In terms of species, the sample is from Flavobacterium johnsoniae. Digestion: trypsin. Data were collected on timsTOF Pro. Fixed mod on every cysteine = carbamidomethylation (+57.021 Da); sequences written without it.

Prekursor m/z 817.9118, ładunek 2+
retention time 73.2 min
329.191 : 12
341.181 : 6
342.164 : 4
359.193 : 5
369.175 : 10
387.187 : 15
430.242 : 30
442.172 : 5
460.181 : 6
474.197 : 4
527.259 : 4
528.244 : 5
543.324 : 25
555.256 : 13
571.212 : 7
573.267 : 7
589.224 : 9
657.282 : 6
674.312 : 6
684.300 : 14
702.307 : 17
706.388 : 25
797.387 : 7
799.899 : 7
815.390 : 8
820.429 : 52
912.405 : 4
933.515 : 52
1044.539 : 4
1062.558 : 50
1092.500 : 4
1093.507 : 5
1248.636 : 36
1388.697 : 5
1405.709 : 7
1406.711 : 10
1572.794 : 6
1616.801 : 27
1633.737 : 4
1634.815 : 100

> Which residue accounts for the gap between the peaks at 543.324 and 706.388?
The difference is 163.064, which corresponds to tyrosine (Y), residue mass 163.063.

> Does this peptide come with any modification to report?
No modification to report.

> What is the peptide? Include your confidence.
* LDGTWELNYITGPR	99%

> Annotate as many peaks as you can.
{"329.191": "y3", "359.193": "a4", "369.175": "b4-H2O", "387.187": "b4", "430.242": "y4", "460.181": "DGTW internal", "474.197": "GTWE internal", "543.324": "y5", "555.256": "b5-H2O", "573.267": "b5", "674.312": "a6", "684.300": "b6-H2O", "702.307": "b6", "706.388": "y6", "797.387": "b7-H2O", "815.390": "b7", "820.429": "y7", "912.405": "b8-NH3", "933.515": "y8", "1044.539": "y9-H2O", "1062.558": "y9", "1092.500": "b9", "1093.507": "b9 13C", "1248.636": "y10", "1388.697": "y12-H2O", "1406.711": "y12", "1634.815": "precursor"}

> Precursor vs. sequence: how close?
Calc. m/z 817.9123, error -0.6 ppm.

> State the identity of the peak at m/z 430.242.
m/z: 430.242 | Ion: y4 | Description: the last 4 residues (TGPR), charge 1+